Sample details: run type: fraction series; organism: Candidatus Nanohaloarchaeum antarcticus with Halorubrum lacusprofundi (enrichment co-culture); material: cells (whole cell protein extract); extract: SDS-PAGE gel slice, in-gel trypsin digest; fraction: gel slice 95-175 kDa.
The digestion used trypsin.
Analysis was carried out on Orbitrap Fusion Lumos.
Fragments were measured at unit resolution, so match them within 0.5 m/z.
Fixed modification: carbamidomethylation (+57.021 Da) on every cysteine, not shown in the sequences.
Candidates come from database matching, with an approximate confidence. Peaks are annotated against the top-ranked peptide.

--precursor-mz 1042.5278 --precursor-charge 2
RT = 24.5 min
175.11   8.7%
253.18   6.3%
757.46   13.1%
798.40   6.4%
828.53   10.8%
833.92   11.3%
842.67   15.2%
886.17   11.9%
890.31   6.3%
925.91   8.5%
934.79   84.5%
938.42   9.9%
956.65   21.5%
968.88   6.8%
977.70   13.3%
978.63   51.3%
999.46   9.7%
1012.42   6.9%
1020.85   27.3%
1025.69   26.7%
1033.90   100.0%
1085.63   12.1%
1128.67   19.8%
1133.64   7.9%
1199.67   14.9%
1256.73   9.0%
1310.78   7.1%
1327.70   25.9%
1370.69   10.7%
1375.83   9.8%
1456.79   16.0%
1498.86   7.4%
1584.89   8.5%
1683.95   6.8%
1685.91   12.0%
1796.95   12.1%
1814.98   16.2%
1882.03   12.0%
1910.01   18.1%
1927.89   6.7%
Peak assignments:
parent-H2O(2+)	1033.90
y11	1327.70
y8	956.65
b9	1128.67
b16	1910.01
y15	1814.98
y12	1456.79
b14(2+)	842.67
y10	1199.67
b6	757.46
y9	1085.63
b15	1796.95
y14	1685.91
a16	1882.03
y7	828.53
b11	1370.69
b8	999.46
b10	1256.73
y1	175.11
y13	1584.89
b12	1498.86
y11-NH3	1310.78
b14	1683.95
b2-NH3	253.18
ID: LRETQEQNEQNQNAILR
ID confidence: very strong
Competing matches: none close
Calculated monoisotopic mass: 2083.0406 Da
Precursor mass error: +0.2 ppm
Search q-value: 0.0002
Measured neutral mass: 2083.041 Da
Order not shown by the fragments: L1-R2, N13-A14